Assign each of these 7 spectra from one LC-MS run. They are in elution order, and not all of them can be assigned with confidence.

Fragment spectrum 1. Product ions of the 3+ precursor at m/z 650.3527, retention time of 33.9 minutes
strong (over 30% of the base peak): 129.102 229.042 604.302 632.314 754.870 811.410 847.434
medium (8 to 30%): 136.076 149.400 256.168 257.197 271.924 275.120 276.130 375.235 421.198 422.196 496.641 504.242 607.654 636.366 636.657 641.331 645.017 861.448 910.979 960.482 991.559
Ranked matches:
  KKALAAAGYDVEKNN[+0.9840]SRI (likely, 70%)
  KKALAAAGYDVEKN[+0.9840]NSRI (unlikely, 20%)
Precursor neutral mass: 1948.036 Da
Fragment assignments under the best match:
- 375.235: y3
- 604.302: y5
- 861.448: y7
- 754.870: y14++
- 811.410: y15++
- 910.979: y17++
- 607.654: y17+++
- 257.197: b2
- 129.102: b2++
- 136.076: imm(Y)

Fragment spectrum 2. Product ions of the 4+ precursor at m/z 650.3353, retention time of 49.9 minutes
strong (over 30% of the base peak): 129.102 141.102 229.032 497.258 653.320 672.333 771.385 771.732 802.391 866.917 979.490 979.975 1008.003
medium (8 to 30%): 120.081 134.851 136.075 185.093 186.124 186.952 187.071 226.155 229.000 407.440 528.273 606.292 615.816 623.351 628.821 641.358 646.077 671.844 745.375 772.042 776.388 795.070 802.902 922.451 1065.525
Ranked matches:
  K[+57.0215]SAPSIPKENFSC[+57.0215]LTRLDHNRA (unlikely, 20%)
  [+57.0215]-KSAPSIPKENFSC[+57.0215]LTRLDHNRA (unlikely, 15%)
Precursor neutral mass: 2597.312 Da
Fragment assignments under the best match:
- 497.258: y4
- 671.844: y11++
- 745.375: y12++
- 802.391: y13++
- 866.917: y14++
- 979.490: y16++
- 653.320: y16+++
- 528.273: b5
- 641.358: b6
- 922.451: y15-NH3++
- 623.351: b6-H2O
- 646.077: precursor-NH3++++
- 120.081: imm(F)

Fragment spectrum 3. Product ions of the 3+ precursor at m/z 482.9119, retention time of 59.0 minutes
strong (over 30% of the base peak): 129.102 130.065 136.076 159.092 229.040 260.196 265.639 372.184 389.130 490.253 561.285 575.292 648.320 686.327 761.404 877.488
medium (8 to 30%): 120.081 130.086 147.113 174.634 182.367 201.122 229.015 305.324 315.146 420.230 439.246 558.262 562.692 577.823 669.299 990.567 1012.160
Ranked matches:
  KN[+0.9840]QWQLSADDLK (likely, 80%)
  KNQ[+0.9840]WQLSADDLK (unlikely, 20%)
Protein: 2',3'-cyclic-nucleotide 3'-phosphodiesterase (CNP, P09543)
Position in protein: 164-175
Precursor neutral mass: 1445.714 Da
Fragment assignments under the best match:
- 147.113: y1
- 260.196: y2
- 490.253: y4
- 561.285: y5
- 648.320: y6
- 761.404: y7
- 372.184: b3
- 558.262: b4
- 686.327: b5
- 129.102: y1-H2O
- 130.086: y1-NH3
- 669.299: b5-NH3
- 201.122: internal LS
- 315.146: internal QW
- 389.130: internal SADD
- 159.092: imm(W)

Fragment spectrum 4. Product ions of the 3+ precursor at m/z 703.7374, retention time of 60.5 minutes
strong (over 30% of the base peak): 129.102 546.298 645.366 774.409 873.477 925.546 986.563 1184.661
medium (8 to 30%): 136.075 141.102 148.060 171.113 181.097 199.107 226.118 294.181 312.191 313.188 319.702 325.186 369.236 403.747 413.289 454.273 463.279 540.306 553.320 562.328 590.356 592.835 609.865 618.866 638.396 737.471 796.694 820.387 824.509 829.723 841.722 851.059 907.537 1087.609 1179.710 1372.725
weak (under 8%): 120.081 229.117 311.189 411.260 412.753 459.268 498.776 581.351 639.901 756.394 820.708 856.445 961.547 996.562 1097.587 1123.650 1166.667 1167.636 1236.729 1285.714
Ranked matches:
  KK[+57.0215]VPQVSTPTLVEVSRNLG (possible, 60%)
  [+57.0215]-KKVPQVSTPTLVEVSRNLG (unlikely, 10%)
Precursor neutral mass: 2108.190 Da
Fragment assignments under the best match:
- 459.268: y4
- 546.298: y5
- 645.366: y6
- 774.409: y7
- 873.477: y8
- 986.563: y9
- 1087.609: y10
- 1184.661: y11
- 592.835: y11++
- 1285.714: y12
- 413.289: b3
- 638.396: b5
- 319.702: b5++
- 737.471: b6
- 369.236: b6++
- 412.753: b7++
- 925.546: b8
- 463.279: b8++
- 1123.650: b10
- 562.328: b10++
- 1236.729: b11
- 618.866: b11++
- 171.113: y2-H2O
- 756.394: y7-H2O
- 856.445: y8-NH3
- 1167.636: y11-NH3
- 311.189: b5-NH3++
- 403.747: b7-H2O++
- 907.537: b8-H2O
- 454.273: b8-H2O++
- 553.320: b10-H2O++
- 609.865: b11-H2O++
- 181.097: internal TP-H2O
- 199.107: internal TP
- 226.118: internal PQ
- 229.117: internal VE
- 294.181: internal PTL-H2O
- 312.191: internal PTL
- 325.186: internal VPQ
- 411.260: internal PTLV
- 540.306: internal PTLVE

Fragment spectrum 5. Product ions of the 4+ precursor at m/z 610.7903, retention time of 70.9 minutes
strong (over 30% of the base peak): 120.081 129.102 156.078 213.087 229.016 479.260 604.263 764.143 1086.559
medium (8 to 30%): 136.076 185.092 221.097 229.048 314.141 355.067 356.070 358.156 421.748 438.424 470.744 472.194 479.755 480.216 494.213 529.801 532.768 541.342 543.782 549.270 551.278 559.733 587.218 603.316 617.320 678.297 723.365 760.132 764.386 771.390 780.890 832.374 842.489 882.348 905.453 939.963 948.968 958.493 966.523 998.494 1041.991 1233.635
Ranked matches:
  KLRFPAEDEFPDLSAHN[+0.9840]NHMA (possible, 60%)
  KLRFPAEDEFPDLSAHNN[+0.9840]HMA (unlikely, 35%)
Protein: Creatine kinase B-type (CKB, P12277)
Position in protein: 11-31
Precursor neutral mass: 2439.132 Da
Fragment assignments under the best match:
- 221.097: y2
- 358.156: y3
- 472.194: y4
- 587.218: y5
- 882.348: y8
- 604.263: y11++
- 842.489: b7
- 421.748: b7++
- 479.260: b8++
- 1086.559: b9
- 543.782: b9++
- 1233.635: b10
- 617.320: b10++
- 723.365: b12++
- 549.270: b14+++
- 1041.991: b18++
- 470.744: b8-NH3++
- 771.390: b13-NH3++
- 185.092: internal PD-CO
- 213.087: internal PD
- 120.081: imm(F)

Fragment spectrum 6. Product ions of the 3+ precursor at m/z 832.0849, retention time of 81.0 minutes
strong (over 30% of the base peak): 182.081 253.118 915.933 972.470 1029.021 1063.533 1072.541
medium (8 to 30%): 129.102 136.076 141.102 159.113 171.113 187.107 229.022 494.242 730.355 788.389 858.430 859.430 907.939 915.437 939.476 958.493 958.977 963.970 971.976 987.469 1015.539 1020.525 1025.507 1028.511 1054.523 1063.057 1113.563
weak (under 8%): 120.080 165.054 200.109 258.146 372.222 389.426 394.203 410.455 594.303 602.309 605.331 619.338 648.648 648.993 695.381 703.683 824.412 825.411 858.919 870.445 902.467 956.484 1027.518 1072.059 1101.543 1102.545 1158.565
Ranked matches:
  [+57.0215]-KSVTEQGAELSNEERNLLSVAY (unlikely, 30%)
  KSVTE[+57.0215]QGAELSNEERNLLSVAY (unlikely, 15%)
  K[+57.0215]SVTEQGAELSNEERNLLSVAY (unlikely, 15%)
Precursor neutral mass: 2493.233 Da
Fragment assignments under the best match:
- 182.081: y1
- 253.118: y2
- 372.222: b3
- 602.309: b5
- 394.203: b7++
- 858.430: b8
- 987.469: b9
- 494.242: b9++
- 594.303: b11++
- 915.437: b16++
- 971.976: b17++
- 1028.511: b18++
- 1102.545: y20-H2O++
- 1063.533: b19-NH3++
- 258.146: internal SVA
- 136.076: imm(Y)

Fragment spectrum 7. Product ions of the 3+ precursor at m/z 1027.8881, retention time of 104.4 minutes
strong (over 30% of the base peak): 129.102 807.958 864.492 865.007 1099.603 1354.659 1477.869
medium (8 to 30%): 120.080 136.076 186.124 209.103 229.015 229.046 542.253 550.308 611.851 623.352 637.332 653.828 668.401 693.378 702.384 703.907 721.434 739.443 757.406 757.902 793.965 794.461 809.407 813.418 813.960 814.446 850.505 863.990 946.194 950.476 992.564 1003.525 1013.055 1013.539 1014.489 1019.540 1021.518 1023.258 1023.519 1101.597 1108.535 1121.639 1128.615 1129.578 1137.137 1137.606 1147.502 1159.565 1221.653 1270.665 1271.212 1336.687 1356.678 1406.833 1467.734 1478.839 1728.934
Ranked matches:
  KLLSH[+57.0215]C[+57.0215]LLVTLAAHLPAEFTPAVHASLD (unlikely, 25%)
Precursor neutral mass: 3080.642 Da
Fragment assignments:
- 542.253: y5
- 809.407: y8
- 1354.659: y13
- 1467.734: y14
- 1121.639: b9
- 611.851: b10++
- 668.401: b11++
- 1406.833: b12
- 703.907: b12++
- 1477.869: b13
- 739.443: b13++
- 807.958: b14++
- 864.492: b15++
- 1013.055: b18++
- 1137.137: b20++
- 1128.615: b20-NH3++
- 120.080: imm(F)

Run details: Material from Homo sapiens was analysed. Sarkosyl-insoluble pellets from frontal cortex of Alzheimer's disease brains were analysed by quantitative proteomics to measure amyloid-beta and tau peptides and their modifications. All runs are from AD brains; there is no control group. Sample details: material: frontal cortex; clinical group: Alzheimer's disease. Digestion of the proteins employed Lys-N. MS2 spectra: HCD, acquired on Orbitrap Eclipse.